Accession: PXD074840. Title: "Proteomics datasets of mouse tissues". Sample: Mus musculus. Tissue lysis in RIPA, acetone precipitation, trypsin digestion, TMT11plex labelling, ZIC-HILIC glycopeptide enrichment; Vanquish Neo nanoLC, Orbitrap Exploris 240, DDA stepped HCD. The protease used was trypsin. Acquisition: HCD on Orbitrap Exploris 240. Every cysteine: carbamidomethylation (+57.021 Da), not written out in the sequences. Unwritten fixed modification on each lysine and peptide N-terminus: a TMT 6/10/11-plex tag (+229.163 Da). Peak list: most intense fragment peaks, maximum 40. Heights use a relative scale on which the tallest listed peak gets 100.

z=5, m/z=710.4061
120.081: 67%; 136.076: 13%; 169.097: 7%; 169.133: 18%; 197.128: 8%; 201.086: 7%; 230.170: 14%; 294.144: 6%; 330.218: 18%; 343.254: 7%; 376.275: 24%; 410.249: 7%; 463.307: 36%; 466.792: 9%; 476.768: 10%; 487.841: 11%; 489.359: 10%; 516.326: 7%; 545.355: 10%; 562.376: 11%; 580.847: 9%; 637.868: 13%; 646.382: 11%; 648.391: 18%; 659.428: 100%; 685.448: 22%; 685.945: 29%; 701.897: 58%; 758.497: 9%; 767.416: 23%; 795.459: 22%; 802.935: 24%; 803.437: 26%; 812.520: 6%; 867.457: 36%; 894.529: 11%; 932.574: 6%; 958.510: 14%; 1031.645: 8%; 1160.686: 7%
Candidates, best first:
- VVGYFVSGCDPTIMGIGPVPAINGALKK - 60%
Measured neutral mass: 3546.994 Da
Annotation: 120.08 is imm F, 136.08 is imm Y, 230.17 is cleaved tag, 376.28 is y1, 487.84 is y5++, 648.39 is b4, 685.45 is y9++, 685.95 is y9++ 13C, 795.46 is b5, 894.53 is b6
Further peaks fit a co-eluting peptide: LPLEHLVENQMAEVTFVPVSK (4+), giving 463.31 is y2, 562.38 is y3, 659.43 is y4, 758.50 is y5, 932.57 is b6, 1031.65 is b7, 1160.69 is b8